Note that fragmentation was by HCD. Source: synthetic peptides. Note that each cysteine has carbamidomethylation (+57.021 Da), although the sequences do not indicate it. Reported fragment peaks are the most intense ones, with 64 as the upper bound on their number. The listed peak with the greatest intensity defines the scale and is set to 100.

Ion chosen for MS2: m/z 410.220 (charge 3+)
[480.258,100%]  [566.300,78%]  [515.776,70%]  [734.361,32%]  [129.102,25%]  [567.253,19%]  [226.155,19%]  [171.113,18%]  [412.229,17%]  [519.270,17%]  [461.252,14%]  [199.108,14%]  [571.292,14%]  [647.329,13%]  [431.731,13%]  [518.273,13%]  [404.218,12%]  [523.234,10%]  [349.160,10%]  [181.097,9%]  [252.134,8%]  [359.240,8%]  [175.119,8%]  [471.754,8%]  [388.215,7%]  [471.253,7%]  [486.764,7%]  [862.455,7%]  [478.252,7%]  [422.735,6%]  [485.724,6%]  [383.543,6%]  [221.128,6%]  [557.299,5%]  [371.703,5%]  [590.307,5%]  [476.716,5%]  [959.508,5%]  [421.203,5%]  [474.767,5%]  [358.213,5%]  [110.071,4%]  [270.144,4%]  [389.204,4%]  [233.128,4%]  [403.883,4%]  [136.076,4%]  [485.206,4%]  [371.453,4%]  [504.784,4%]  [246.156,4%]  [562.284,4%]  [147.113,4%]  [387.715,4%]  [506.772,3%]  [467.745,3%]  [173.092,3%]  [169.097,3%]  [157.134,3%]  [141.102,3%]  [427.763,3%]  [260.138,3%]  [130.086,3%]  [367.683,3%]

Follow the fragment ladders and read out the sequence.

Precursor (3+) at m/z 410.220: neutral mass 1227.638 Da.

y series | from C-terminus | start H2O + H+ (19.018):
y1 175.119: +156.101 = R
y2 246.156: +71.037 = A
y3 359.240: +113.084 = L/I
y4 519.270: +160.030 = C(+57.02)
y5 590.307: +71.037 = A
y6 647.329: +57.022 = G
y7 734.361: +87.032 = S
y8 862.455: +128.094 = K
y9 959.508: +97.053 = P
Gap from the last y ion to MH+: 269.14 = a stretch that the mass alone does not identify

Reading the b ions from the N-terminus, with a proton (1.007) as the start:
b2 199.108: +198.101 = a mass that would fit P + T
b3 270.144: +71.036 = A

Sequence with mass gaps: [gap 198.101]APKSGACLAR. Any L could be I.

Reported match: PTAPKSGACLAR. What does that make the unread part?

PT weighs 198.100, for the gap of 198.101.
Whole peptide: calculated 1227.639 Da, measured 1227.638.

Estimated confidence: 0.99
Matched peaks: 175.119 y1; 246.156 y2; 359.240 y3; 519.270 y4; 260.138 y4++; 590.307 y5; 647.329 y6; 734.361 y7; 367.683 y7++; 862.455 y8; 431.731 y8++; 959.508 y9; 480.258 y9++; 515.776 y10++; 566.300 y11++; 199.108 b2; 270.144 b3; 471.253 y9-H2O++; 506.772 y10-H2O++; 557.299 y11-H2O++; 181.097 b2-H2O; 252.134 b3-H2O; 171.113 a2; 404.218 p-H2O+++; 141.102 internal AP-CO; 169.097 internal AP; 173.092 internal TA; 226.155 internal PK; 471.754 y9-H2O++ M+1